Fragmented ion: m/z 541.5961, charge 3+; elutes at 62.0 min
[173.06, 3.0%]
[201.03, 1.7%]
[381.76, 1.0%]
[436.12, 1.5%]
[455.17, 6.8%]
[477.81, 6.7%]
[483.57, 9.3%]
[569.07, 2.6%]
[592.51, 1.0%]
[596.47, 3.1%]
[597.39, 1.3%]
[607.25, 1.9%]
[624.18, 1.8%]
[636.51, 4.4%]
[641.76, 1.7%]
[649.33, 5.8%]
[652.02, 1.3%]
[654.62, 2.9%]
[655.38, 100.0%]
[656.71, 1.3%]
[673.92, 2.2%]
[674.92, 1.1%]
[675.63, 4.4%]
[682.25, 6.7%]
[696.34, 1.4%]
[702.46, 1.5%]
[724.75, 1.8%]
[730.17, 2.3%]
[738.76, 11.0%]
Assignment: [Gln->pyro-Glu]-QGAGHYVKMVHNGIE - firm
Chemical formula: C71H107N21O21S
Cleavages seen: 3 of 14
Measured neutral mass: 1621.766 Da
What each peak is:
- 696.34: b7
- 596.47: b11++
- 738.76: b14++

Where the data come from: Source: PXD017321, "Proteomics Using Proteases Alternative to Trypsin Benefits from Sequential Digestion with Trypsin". Sample from Schizosaccharomyces pombe OY26. Experimental condition: strain: oy26; material: whole cell lysate; extract: in-gel digest with GluC. Enzymatic digestion was performed using Glu-C. Acquisition details: instrument LTQ Orbitrap Elite, fragmentation CID. Expect fragment mass errors of up to 0.5 m/z.